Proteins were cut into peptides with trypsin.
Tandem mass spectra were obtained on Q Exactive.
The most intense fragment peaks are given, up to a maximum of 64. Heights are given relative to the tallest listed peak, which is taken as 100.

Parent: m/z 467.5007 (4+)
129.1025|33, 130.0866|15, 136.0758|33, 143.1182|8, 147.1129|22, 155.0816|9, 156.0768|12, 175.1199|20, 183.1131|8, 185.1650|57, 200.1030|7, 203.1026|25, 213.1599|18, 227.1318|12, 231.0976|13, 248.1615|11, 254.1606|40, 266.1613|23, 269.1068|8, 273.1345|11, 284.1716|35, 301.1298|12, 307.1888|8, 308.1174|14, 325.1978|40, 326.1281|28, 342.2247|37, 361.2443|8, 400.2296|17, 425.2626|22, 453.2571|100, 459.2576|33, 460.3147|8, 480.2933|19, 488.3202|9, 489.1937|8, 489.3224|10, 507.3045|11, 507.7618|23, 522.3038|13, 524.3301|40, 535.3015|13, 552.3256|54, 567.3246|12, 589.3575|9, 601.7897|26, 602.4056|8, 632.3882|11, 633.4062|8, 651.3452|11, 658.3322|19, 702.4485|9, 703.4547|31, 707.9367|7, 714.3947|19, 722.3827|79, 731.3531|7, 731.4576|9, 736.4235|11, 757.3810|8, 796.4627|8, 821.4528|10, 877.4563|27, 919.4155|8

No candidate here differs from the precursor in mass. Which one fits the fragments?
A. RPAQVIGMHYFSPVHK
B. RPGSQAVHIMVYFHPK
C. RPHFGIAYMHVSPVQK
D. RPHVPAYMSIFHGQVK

A - RPAQVIGMHYFSPVHK. Ion matches (b and y): 14 for A, 2 for B, 2 for C and 3 for D.

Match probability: 0.99
Assignments: 147.11 is y1+; 284.17 is y2+; 480.29 is y4+; 567.32 is y5+; 714.39 is y6+; 877.46 is y7+; 507.76 is y8++; 601.79 is y10++; 658.33 is y11++; 254.16 is b2+; 325.20 is b3+; 453.26 is b4+; 227.13 is b4++; 552.33 is b5+; 129.10 is y1-H2O+; 130.09 is y1-NH3+; 266.16 is y2-H2O+; 307.19 is b3-H2O+; 535.30 is b5-NH3+; 425.26 is a4+; 524.33 is a5+; 200.10 is int AQ; 269.11 is int MH; 273.13 is int HY-CO; 301.13 is int HY; 326.13 is int GMH; 489.19 is int GMHY; 136.08 is Imm-Y
Likely interfering peptide: LVAEYLAR (2+, m/z 467.77): 175.12 is y1+; 213.16 is b2+; 522.30 is y4+; 651.35 is y5+; 722.38 is y6+; 821.45 is y7+